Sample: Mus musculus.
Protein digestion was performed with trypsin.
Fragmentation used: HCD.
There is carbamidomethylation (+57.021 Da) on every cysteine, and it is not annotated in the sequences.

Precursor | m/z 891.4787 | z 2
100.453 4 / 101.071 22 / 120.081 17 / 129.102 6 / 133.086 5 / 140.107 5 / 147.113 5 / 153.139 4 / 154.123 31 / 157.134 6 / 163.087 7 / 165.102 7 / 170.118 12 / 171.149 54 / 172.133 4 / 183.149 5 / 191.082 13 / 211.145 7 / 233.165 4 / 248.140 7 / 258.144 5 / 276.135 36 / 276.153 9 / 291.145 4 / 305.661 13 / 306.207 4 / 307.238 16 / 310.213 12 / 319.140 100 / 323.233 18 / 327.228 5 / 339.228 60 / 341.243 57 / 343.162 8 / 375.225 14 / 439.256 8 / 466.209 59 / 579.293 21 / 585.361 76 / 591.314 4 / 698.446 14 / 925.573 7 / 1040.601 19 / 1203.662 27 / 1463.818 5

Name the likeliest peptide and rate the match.
[+43.0058]-FQFLYDVQLPIVEK
Posterior probability: 90%

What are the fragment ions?
101.071 = imm(Q) | 120.081 = imm(F) | 129.102 = y1-H2O+ | 147.113 = y1+ | 163.087 = a1+ | 183.149 = LP-CO internal | 191.082 = b1+ | 211.145 = LP internal | 248.140 = QF-CO internal | 258.144 = y2-H2O+ | 276.135 = QF internal | 276.153 = y2+ | 291.145 = a2+ | 310.213 = PIV internal | 319.140 = b2+ | 343.162 = DVQ internal | 375.225 = y3+ | 439.256 = PIVE internal | 466.209 = b3+ | 579.293 = b4+ | 585.361 = y5+ | 698.446 = y6+ | 925.573 = y8+ | 1040.601 = y9+ | 1203.662 = y10+ | 1463.818 = y12+

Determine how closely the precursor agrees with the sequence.
Since the calculated m/z is 891.4773, the error works out to +1.6 ppm.

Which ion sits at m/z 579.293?
m/z: 579.293 | Ion: b4+ | Description: the first 4 residues (FQFL), charge 1+

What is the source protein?
Monofunctional C1-tetrahydrofolate synthase, mitochondrial (Mthfd1l, Q3V3R1), residues 854 to 867.